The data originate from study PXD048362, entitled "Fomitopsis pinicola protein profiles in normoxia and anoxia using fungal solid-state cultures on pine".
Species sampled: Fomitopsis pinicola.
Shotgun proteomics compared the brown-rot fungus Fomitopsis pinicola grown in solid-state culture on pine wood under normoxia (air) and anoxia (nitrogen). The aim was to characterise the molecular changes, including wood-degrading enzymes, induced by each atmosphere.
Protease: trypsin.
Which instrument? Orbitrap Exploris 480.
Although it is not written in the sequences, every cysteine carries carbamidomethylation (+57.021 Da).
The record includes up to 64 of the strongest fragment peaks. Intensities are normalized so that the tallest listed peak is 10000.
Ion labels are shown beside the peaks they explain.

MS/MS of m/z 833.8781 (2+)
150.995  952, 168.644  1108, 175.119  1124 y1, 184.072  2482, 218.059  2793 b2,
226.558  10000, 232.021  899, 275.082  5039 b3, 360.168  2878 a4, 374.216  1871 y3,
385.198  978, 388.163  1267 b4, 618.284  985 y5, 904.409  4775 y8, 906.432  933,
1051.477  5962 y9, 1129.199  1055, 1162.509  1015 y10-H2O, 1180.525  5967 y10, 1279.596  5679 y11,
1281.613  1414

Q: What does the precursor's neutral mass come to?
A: 1665.742 Da; that is (m/z − 1.00728) times 2.

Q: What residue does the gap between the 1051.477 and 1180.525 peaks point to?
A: The gap amounts to 129.048; the matching residue is glutamate (E) at residue mass 129.043.

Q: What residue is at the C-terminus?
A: Arginine, symbol R.

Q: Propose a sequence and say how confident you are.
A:
  GCGIVEFASQEDAQR | 0.99

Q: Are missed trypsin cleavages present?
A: None present.

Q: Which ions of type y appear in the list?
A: y1, y3, y5, y8, y9, y10 and y11.

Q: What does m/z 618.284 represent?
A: The ion at m/z 618.284 is y5, corresponding to the last 5 residues (EDAQR), charge 1+.

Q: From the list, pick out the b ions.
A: b2, b3 and b4.